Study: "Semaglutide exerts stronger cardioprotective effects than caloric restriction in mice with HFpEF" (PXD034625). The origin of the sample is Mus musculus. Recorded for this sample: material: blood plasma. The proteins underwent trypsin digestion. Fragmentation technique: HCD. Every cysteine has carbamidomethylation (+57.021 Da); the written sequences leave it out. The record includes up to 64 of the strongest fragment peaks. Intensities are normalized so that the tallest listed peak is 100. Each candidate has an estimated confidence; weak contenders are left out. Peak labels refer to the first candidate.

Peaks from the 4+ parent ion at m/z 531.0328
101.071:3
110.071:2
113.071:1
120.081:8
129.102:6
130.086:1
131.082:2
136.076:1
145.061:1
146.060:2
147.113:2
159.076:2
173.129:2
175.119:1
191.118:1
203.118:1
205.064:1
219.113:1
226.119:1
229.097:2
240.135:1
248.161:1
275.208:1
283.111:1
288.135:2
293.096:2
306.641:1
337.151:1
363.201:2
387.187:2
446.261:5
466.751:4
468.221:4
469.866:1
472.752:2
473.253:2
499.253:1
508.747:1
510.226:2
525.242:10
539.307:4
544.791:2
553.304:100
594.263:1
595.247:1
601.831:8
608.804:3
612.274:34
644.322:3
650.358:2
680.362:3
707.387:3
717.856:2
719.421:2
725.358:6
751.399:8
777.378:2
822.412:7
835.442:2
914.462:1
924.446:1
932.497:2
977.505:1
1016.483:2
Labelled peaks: nothing assigned
Putative peptide: no peptide assigned
Measured neutral mass: 2120.102 Da